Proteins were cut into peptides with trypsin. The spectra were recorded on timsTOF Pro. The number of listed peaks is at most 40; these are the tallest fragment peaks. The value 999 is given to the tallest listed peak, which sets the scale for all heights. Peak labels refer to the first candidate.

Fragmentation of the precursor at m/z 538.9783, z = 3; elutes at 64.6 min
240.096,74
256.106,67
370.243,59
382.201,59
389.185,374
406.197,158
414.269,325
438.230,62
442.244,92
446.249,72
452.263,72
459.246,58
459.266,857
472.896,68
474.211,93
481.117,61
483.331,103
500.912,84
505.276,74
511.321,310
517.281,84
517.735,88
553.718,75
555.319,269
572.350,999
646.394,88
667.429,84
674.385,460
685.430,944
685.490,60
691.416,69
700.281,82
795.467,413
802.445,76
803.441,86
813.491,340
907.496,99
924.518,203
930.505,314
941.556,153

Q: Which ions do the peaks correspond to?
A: 459.266: y4+, 572.350: y5+, 685.430: y6+, 813.491: y7+, 941.556: y8+, 414.269: b4+, 511.321: b5+, 674.385: b6+, 802.445: b7+, 930.505: b8+, 442.244: y4-NH3+, 555.319: y5-NH3+, 924.518: y8-NH3+, 483.331: a5+, 646.394: a6+

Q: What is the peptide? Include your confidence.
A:
* KTAIPYQQLLGLNR, 0.99

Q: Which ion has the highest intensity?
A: The peak at m/z 572.350 belongs to y5+, i.e. the last 5 residues (LGLNR), charge 1+.

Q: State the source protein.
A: Angiotensinogen (agt, A0A8C7U5U0, Oncorhynchus mykiss), residues 182 to 195 (not unique: other genes encoding it, 3).

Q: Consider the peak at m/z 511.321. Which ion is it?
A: The annotation at m/z 511.321 is b5+, which stands for the first 5 residues (KTAIP), charge 1+.